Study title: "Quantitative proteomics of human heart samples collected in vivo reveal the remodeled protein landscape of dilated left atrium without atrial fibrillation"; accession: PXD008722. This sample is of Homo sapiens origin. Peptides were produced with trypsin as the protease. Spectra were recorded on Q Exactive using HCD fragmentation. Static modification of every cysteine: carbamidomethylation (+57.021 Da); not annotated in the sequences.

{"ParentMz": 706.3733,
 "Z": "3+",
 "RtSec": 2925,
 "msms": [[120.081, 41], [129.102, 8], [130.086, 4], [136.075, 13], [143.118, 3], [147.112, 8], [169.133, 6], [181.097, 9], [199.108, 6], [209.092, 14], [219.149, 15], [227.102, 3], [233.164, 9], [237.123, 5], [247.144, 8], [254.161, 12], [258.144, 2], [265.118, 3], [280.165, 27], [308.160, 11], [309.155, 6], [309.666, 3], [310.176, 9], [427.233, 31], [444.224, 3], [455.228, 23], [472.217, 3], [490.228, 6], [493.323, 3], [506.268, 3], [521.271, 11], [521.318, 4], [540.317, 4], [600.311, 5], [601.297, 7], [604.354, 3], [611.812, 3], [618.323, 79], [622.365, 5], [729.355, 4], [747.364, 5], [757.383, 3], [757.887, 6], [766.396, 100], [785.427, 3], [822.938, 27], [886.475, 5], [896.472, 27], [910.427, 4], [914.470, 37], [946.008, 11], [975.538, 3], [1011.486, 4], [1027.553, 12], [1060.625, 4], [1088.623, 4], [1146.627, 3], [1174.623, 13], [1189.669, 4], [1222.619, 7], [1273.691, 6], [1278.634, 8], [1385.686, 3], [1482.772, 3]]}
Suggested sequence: EPVFIPRPGITYEPPNYK (prob. 99%)
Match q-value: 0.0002
Protein match: Myosin-binding protein C, cardiac-type (MYBPC3, Q14896)
Location: 1156-1173
Species: Homo sapiens
Precursor neutral mass: 2116.098 Da
Order taken from the database: E1-P2, P6-R7, P8-T11, P15-N16
Peak assignments: Imm-F 120.081; y1-H2O+ 129.102; y1-NH3+ 130.086; Imm-Y 136.075; y1+ 147.112; a2+ 199.108; b2-H2O+ 209.092; internal-VF-CO 219.149; b2+ 227.102; internal-TY-CO 237.123; internal-VF 247.144; internal-PR 254.161; internal-TY 265.118; b3-H2O+ 308.160; internal-PPN 309.155; y5++ 309.666; y2+ 310.176; b4-H2O+ 455.228; internal-PPNY 472.217; y4+ 521.271; internal-PRPGI 521.318; y5-NH3+ 601.297; y5+ 618.323; internal-PRPGIT 622.365; y6-H2O+ 729.355; y6+ 747.364; y13-NH3++ 757.887; y13++ 766.396; y14++ 822.938; y15++ 896.472; y7+ 910.427; y16++ 946.008; b9-H2O+ 975.538; b10-H2O+ 1088.623; b11-H2O+ 1189.669; y11+ 1278.634; b13-NH3+ 1482.772